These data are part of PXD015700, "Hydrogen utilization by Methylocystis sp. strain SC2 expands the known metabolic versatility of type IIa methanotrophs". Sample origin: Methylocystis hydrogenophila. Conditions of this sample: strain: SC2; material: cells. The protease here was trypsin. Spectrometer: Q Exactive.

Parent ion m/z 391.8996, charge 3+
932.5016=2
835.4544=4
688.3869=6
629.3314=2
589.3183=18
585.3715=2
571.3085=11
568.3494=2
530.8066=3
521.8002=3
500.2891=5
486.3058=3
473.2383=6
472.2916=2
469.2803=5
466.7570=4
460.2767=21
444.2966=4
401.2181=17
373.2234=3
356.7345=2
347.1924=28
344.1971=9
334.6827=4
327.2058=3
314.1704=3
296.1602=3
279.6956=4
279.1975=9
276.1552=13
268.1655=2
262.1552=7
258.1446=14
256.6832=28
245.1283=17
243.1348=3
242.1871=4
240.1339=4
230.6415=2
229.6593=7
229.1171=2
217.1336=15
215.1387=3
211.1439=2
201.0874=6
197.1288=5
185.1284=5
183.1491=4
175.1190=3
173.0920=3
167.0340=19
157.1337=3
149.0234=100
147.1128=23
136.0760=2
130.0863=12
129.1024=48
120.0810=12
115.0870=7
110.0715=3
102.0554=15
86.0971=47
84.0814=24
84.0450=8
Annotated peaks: 84.0450 is imm E-H2O, 84.0814 is imm K-NH3, 86.0971 is imm L/I, 102.0554 is imm E, 120.0810 is imm F, 129.1024 is y1-H2O, 130.0863 is y1-NH3, 147.1128 is y1, 230.6415 is y4²⁺, 242.1871 is b2, 258.1446 is y2-H2O, 276.1552 is y2, 296.1602 is int(ELA-H2O), 314.1704 is int(ELA), 344.1971 is int(PFV), 347.1924 is y3, 373.2234 is int(KPF), 460.2767 is y4, 466.7570 is y8²⁺, 469.2803 is b4-NH3, 472.2916 is int(KPFV), 473.2383 is int(PFVE), 486.3058 is b4, 521.8002 is y9-H2O²⁺, 530.8066 is y9²⁺, 568.3494 is b5-NH3, 571.3085 is y5-H2O, 585.3715 is b5, 589.3183 is y5, 688.3869 is y6, 835.4544 is y7, 932.5016 is y8
Match: LKPFVELAEK
Estimated confidence: near certain
Modified residues: none; Elemental formula: C56H92N12O15; Theoretical neutral mass: 1172.6805 Da; Precursor error: -3.0 ppm; Share of listed intensity explained: 54%; Cleavages seen: 9 of 9; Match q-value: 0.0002; Precursor neutral mass: 1172.677 Da